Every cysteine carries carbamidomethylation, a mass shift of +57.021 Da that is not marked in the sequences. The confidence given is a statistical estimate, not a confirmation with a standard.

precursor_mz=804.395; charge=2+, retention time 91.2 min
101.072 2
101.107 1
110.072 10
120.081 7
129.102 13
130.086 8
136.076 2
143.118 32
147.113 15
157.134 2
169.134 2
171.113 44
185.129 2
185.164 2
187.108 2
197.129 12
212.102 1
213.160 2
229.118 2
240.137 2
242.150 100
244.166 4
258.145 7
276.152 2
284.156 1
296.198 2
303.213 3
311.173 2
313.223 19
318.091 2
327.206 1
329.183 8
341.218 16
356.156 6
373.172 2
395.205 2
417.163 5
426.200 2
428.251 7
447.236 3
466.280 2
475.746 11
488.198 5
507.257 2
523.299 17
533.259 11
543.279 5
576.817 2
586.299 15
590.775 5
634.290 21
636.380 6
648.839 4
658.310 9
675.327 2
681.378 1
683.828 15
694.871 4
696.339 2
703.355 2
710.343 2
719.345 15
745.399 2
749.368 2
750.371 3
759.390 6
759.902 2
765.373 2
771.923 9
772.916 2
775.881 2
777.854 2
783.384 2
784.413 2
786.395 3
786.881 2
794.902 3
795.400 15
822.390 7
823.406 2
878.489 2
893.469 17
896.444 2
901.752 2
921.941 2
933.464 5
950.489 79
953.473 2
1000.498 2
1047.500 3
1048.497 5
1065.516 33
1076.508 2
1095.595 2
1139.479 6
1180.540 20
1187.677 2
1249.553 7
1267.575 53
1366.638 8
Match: GLAVSDN(deam)GPCLGYRK
Probability: 99%
Mods: deamidation on N7; Formula: C68H110N20O23S; Backbone bonds with an ion: 13 of 14; Neutral mass: 1606.775 Da; Order not fixed by the main ion series: P9-C10
Annotated peaks: {"101.107": "Imm-K", "129.102": "y1-H2O", "130.086": "y1-NH3", "136.076": "Imm-Y", "143.118": "a2", "147.113": "y1", "157.134": "internal-LA-CO", "171.113": "b2", "185.129": "internal-LA", "187.108": "internal-VS", "240.137": "internal-AVS-H2O", "242.150": "b3", "258.145": "internal-AVS", "303.213": "y2", "313.223": "a4", "318.091": "internal-SDN(deam)", "341.218": "b4", "373.172": "internal-AVSD", "417.163": "internal-VSDN(deam)", "428.251": "b5", "447.236": "y7++", "466.280": "y3", "475.746": "y8++", "523.299": "y4", "533.259": "y9++", "543.279": "b6", "590.775": "y10++", "634.290": "y11++", "636.380": "y5", "658.310": "b7", "683.828": "y12++", "710.343": "y13-H2O++", "719.345": "y13++", "775.881": "y14++", "795.400": "precursor-H2O++", "893.469": "y7", "933.464": "y8-NH3", "950.489": "y8", "1048.497": "y9-NH3", "1065.516": "y9", "1180.540": "y10", "1249.553": "y11-H2O", "1267.575": "y11", "1366.638": "y12"}

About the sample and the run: The sample was taken from Homo sapiens. The sample: method: Q Exactive, LC-MS/MS. The peptides come from proteins digested with trypsin. The peptide ions were fragmented by HCD.